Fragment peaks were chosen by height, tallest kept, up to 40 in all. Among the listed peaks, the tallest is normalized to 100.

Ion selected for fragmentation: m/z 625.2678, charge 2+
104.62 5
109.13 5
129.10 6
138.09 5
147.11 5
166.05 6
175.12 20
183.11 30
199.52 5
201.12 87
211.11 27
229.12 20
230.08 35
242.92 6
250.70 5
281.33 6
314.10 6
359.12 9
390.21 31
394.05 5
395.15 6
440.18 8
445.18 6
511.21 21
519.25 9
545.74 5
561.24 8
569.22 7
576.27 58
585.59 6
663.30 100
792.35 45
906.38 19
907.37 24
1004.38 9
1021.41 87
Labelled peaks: 175.12 = y1 +R; 390.21 = y3 +SQ; 519.25 = y4 +E; 576.27 = y5 +G; 663.30 = y6 +S; 792.35 = y7 +E; 907.37 = y8 +N(deam); 1021.41 = y9 +N; 511.21 = y9^2+; 229.12 = b2 +EV; 445.18 = y8-18^2+; 1004.38 = y9-17; 211.11 = b2-18; 440.18 = b4-18; 569.22 = b5-18; 201.12 = a2; 230.08 = internal-NN(deam); 359.12 = internal-NN(deam)E
Best match: EVNN(deam)ESGESQR
Probability correct: 80%
Also possible: EVN(deam)NESGESQR (20%)
Neutral mass: 1248.521 Da

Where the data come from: The sample is from Homo sapiens. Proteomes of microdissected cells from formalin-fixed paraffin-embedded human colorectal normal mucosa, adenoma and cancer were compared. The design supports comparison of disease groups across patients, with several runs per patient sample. The proteins were cleaved with trypsin. The method of fragmentation was HCD.